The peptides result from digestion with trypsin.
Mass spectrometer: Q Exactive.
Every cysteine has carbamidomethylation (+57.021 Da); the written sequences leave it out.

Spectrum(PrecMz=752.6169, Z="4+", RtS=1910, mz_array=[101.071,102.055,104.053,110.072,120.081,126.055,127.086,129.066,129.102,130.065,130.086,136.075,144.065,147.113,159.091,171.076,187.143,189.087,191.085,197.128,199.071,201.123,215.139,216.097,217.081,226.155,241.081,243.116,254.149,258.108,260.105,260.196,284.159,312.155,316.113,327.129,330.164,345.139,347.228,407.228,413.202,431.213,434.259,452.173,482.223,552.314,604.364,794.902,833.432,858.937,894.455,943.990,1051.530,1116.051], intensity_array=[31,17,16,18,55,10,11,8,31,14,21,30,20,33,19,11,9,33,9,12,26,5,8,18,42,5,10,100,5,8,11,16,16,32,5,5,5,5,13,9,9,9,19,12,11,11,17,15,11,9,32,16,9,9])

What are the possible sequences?
1. DTLTSMQESQVAQQARDWVNDGLSSLK, 99%

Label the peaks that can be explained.
147.113 (y1+) | 260.196 (y2+) | 347.228 (y3+) | 434.259 (y4+) | 604.364 (y6+) | 833.432 (y8+) | 794.902 (y14++) | 858.937 (y15++) | 894.455 (y16++) | 943.990 (y17++) | 1051.530 (y19++) | 1116.051 (y20++) | 217.081 (b2+) | 330.164 (b3+) | 431.213 (b4+) | 129.102 (y1-H2O+) | 130.086 (y1-NH3+) | 199.071 (b2-H2O+) | 312.155 (b3-H2O+) | 413.202 (b4-H2O+) | 189.087 (a2+) | 187.143 (internal TL-CO) | 197.128 (internal TL-H2O) | 201.123 (internal LS) | 215.139 (internal TL) | 216.097 (internal SQ) | 258.108 (internal QE) | 260.105 (internal MQ) | 327.129 (internal QES-H2O) | 345.139 (internal QES) | 101.071 (imm(Q)) | 102.055 (imm(E)) | 104.053 (imm(M)) | 159.091 (imm(W))

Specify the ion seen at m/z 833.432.
m/z: 833.432 | Ion: y8+ | Description: the last 8 residues (NDGLSSLK), charge 1+

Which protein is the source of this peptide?
Apolipoprotein C-III (APOC3, P0DN28), residues 43 to 69.

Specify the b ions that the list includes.
b2, b3 and b4.